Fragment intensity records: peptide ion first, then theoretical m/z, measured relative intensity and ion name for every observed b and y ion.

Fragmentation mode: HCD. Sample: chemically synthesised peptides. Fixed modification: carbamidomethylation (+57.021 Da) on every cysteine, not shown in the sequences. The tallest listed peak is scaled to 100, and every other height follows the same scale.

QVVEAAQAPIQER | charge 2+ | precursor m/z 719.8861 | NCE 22
<pre>
175.119,6 y1
228.134,38 b2
304.162,7 y2
327.203,22 b3
421.230,1 y7^2+
432.220,9 y3
456.245,15 b4
527.282,21 b5
545.304,1 y4
556.788,6 y10^2+
598.320,22 b6
606.323,15 y11^2+
642.357,100 y5
713.394,76 y6
726.378,24 b7
841.453,47 y7
912.490,49 y8
983.527,34 y9
1007.552,3 b10
1112.569,35 y10
1211.638,37 y11
</pre>

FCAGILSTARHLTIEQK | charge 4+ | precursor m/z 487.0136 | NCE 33
<pre>
147.113,31 y1
259.153,4 y4^2+
275.171,28 y2
308.106,39 b2
379.143,9 b3
404.214,15 y3
428.574,4 y11^3+
436.165,26 b4
466.268,6 y12^3+
517.298,18 y4
548.317,9 y9^2+
549.249,18 b5
598.841,29 y10^2+
618.346,25 y5
642.357,100 y11^2+
698.899,78 y12^2+
731.430,3 y6
783.952,32 y14^2+
819.470,4 y15^2+
868.489,7 y7
1095.627,3 y9
</pre>

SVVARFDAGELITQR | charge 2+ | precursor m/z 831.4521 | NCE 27
<pre>
175.119,30 y1
187.108,5 b2
286.176,5 b3
404.225,6 y3
513.314,14 b5
630.393,27 y5
775.410,100 b7
816.457,13 y7
887.495,96 y8
1002.521,15 y9
1032.511,30 b10
1145.595,17 b11
1149.590,19 y10
1258.679,25 b12
1359.727,16 b13
1487.785,6 b14
</pre>

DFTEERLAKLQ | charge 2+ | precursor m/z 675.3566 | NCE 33
<pre>
147.076,100 y1
260.160,29 y2
263.103,11 b2
364.150,4 b3
388.255,4 y3
429.264,2 y7^2+
459.293,1 y4
544.309,6 y9^2+
545.780,2 b9^2+
602.322,22 b10^2+
617.843,9 y10^2+
728.478,2 y6
778.337,4 b6
857.520,4 y7
891.421,2 b7
962.458,10 b8
986.563,4 y8
1087.611,7 y9
</pre>

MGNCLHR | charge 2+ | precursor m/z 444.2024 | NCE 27
<pre>
175.119,38 y1
189.069,14 b2
293.150,7 y4^2+
303.112,11 b3
312.178,33 y2
350.171,22 y5^2+
378.682,56 y6^2+
425.262,25 y3
463.143,5 b4
576.227,3 b5
585.293,31 y4
699.336,27 y5
713.286,5 b6
756.357,100 y6
</pre>

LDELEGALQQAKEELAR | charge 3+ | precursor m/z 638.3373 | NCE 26
<pre>
175.119,1 y1
229.118,37 b2
358.161,40 b3
359.240,1 y3
408.732,1 y7^2+
471.245,11 b4
472.762,2 y8^2+
488.283,2 y4
536.791,7 y9^2+
593.333,16 y10^2+
600.288,6 b5
617.325,4 y5
628.852,11 y11^2+
648.843,2 b12^2+
657.362,96 y12^2+
713.365,12 b13^2+
721.884,100 y13^2+
728.346,2 b7
745.420,2 y6
778.426,47 y14^2+
816.457,4 y7
834.428,8 b15^2+
842.947,47 y15^2+
900.460,36 y16^2+
944.516,4 y8
1072.575,3 y9
1185.659,1 y10
</pre>

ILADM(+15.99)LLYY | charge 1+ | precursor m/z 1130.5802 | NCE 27
<pre>
227.175,5 b2
298.213,1 b3
345.145,2 y2
413.239,8 b4
560.275,83 b5
673.359,100 b6
718.348,1 y5
786.443,33 b7
949.506,14 b8
</pre>

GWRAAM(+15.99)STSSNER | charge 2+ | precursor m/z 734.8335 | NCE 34
<pre>
175.119,100 y1
244.108,53 b2
304.162,7 y2
400.209,47 b3
418.204,7 y3
471.246,13 b4
505.237,13 y4
542.283,13 b5
592.269,27 y5
689.319,80 b6
693.316,40 y6
780.348,47 y7
927.384,13 y8
998.421,13 y9
1069.458,20 y10
1294.548,13 b12
</pre>

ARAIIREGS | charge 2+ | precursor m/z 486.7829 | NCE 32
<pre>
106.050,10 y1
163.071,12 y2
228.146,30 b2
341.230,27 b6^2+
405.751,16 b7^2+
412.267,21 b4
434.262,15 b8^2+
448.215,16 y4
451.264,15 y8^2+
525.351,22 b5
561.299,34 y5
674.383,31 y6
745.420,100 y7
</pre>